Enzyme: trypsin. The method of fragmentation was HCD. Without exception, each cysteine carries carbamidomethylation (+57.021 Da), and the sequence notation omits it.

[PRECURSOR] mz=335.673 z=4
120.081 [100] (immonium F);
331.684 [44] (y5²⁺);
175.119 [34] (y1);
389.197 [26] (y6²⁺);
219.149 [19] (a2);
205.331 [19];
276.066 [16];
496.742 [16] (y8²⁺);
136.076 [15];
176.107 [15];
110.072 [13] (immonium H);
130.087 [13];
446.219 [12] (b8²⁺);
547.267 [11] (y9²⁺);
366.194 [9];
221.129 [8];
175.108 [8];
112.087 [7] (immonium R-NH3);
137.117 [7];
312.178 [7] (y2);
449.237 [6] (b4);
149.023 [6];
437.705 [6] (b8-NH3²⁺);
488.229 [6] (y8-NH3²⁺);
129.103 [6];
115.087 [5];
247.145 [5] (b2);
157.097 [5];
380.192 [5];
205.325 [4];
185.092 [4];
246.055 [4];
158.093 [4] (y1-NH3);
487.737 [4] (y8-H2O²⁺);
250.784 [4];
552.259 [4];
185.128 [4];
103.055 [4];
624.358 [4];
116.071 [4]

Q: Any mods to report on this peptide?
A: Yep: deamidation on N6.

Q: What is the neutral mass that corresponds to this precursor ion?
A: Using (m/z − 1.00728) × 4, the mass is 1338.663 Da.

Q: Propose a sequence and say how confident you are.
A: VFTTNN[+0.9840]GRHHR (secure)

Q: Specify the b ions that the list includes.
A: b2, b4 and b8.

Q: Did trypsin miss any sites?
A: The enzyme failed to cut after R8, giving a count of 1.